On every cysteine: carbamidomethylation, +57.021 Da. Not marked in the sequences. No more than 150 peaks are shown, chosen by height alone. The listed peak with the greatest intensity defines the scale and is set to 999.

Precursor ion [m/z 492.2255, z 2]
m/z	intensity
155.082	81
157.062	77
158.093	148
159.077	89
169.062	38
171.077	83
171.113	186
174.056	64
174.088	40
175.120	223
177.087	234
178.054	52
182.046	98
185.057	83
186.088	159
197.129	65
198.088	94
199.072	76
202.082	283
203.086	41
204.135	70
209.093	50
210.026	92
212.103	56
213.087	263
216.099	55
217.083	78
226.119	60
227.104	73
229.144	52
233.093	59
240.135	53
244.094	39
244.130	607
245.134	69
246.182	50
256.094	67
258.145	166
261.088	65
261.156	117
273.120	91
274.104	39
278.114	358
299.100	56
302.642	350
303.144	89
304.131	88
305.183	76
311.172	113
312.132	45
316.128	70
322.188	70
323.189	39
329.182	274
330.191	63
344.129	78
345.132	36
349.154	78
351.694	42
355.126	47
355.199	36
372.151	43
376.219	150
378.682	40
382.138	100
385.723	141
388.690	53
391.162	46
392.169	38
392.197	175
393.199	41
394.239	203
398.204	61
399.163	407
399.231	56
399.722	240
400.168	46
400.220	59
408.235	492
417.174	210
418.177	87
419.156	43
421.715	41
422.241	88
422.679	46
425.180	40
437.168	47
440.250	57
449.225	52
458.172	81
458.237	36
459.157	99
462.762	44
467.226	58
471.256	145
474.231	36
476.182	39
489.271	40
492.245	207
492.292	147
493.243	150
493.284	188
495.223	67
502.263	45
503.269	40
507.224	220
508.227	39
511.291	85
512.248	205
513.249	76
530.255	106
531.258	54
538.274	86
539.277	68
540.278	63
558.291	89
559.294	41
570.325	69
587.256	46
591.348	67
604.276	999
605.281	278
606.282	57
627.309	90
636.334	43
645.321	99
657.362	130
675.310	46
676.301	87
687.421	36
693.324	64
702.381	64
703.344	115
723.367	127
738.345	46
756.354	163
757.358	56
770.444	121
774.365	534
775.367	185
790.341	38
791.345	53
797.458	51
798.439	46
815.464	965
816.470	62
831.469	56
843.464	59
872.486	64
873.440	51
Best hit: SNNTIYNAS
Reliability: 85%
Other possibilities: none of these (confidence 15%)
Calculated mass: 982.4356 Da
Precursor error: +0.9 ppm
Share of listed intensity explained: 15%
Bond coverage: 6 of 8
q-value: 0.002
Organism: Chlamydomonas reinhardtii
Order not fixed by the main ion series: S1-N2, A8-S9
Peak annotations:
  159.077 y2-H2O
  174.088 a2
  177.087 y2
  185.057 b2-NH3
  202.082 b2
  203.086 b2 iso1
  273.120 y3-H2O
  274.104 y3-NH3
  299.100 b3-NH3
  316.128 b3
  399.163 b4-H2O
  400.168 b4-H2O iso1
  417.174 b4
  418.177 b4 iso1
  437.168 y4-NH3
  502.263 a5
  512.248 b5-H2O
  513.249 b5-H2O iso1
  530.255 b5
  531.258 b5 iso1
  675.310 b6-H2O
  676.301 b6-NH3
  693.324 b6
  790.341 b7-NH3

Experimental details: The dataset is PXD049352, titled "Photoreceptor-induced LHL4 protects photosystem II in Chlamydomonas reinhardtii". The specimen is from Chlamydomonas reinhardtii. The protease used was trypsin. Recorded on Orbitrap Exploris 480.